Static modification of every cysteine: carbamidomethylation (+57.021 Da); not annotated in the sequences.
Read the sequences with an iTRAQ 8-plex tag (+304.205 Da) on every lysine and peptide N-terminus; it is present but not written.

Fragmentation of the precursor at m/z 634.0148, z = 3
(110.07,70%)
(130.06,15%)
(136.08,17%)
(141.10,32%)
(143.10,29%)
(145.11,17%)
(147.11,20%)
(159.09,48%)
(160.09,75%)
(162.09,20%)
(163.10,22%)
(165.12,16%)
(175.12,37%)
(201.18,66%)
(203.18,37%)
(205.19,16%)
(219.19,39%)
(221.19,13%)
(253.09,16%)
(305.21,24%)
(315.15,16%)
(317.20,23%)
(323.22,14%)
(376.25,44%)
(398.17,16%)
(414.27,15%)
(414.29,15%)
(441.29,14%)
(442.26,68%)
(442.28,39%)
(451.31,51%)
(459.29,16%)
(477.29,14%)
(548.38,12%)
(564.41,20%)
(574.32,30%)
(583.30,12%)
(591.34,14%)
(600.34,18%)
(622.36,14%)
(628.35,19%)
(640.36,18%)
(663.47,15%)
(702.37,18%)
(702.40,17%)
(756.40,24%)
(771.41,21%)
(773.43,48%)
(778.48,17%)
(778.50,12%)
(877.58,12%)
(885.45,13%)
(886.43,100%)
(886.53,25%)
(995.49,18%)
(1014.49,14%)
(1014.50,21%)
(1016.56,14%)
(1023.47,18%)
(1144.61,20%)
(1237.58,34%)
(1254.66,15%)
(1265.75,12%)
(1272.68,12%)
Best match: ATYMDHVDVIK
ID confidence: 99%
Modified residues: only the fixed ones | Formula: C71[13C]14H138N20[15N]2O24S | Precursor error: -8.4 ppm | Matched intensity: 31% | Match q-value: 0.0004 | Source protein: Outer kinetochore KNL1 complex subunit ZWINT (Zwint, Q9CQU5) | Protein positions: 107-117 | Species: Mus musculus | Residues whose order the peaks leave open: none
Peak labels:
y1 451.31
y2 564.41
y3 663.47
y4 778.50
y5 877.58
b1 376.25
b2 477.29
b3 640.36
b4 771.41
b5 886.43
b6 1023.47
b8 1237.58
b2-H2O 459.29
b3-H2O 622.36
a6 995.49
parent-NH3^3 628.35
imm. H 110.07
imm. Y 136.08

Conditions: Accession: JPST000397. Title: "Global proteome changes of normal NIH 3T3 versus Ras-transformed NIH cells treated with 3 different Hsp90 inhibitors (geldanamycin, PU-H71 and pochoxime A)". The sample derives from Mus musculus. The sample: material: cultured fibroblast cells; time: 24 h treatment; medium: DMEM with 10% fetal bovine serum; mixed in run: normal NIH-3T3 and Ras-transformed NIH-3T3 cells treated with vehicle (DMSO), geldanamycin, PU-H71 or pochoxime A. Proteins were cut into peptides with trypsin. Spectra from TripleTOF 5600.